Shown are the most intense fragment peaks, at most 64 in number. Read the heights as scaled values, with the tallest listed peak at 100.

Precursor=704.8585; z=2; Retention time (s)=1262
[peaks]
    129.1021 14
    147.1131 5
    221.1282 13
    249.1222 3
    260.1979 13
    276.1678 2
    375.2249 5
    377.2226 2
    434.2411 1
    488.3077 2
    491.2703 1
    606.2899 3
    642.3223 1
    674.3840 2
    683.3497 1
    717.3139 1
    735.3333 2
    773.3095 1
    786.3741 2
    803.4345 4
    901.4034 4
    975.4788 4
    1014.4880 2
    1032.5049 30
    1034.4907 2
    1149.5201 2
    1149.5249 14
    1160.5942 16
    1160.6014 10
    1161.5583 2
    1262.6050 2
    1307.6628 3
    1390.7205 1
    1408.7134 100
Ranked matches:
  TFKGGDEWIDLK - secure
Modified residues: none | Formula: C65H97N15O20 | Theoretical neutral mass: 1407.7034 Da | Error: -0.7 ppm | Intensity explained: 86% | Cleavages seen: 11 of 11 | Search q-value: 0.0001 | Observed mass: 1407.702 Da
Peak annotations: y1 at 147.1131, y2 at 260.1979, y3 at 375.2249, y4 at 488.3077, y5 at 674.3840, y6 at 803.4345, y8 at 975.4788, y9 at 1032.5049, y10 at 1160.5942, y11 at 1307.6628, b2 at 249.1222, b3 at 377.2226, b4 at 434.2411, b5 at 491.2703, b6 at 606.2899, b7 at 735.3333, b9 at 1034.4907, b10 at 1149.5201, b11 at 1262.6050, y1-H2O at 129.1021, y9-H2O at 1014.4880, b7-H2O at 717.3139, a2 at 221.1282, parent at 1408.7134

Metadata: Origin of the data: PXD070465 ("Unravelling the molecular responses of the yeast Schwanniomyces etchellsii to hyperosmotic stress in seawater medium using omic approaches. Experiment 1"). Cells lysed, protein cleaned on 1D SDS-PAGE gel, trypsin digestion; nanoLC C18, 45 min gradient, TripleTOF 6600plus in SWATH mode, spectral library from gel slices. Sample conditions: organism: Schwanniomyces etchellsii; strain: CECT 11406; material: yeast cells. The protein sample was treated with trypsin for digestion. The instrument was TripleTOF 6600+.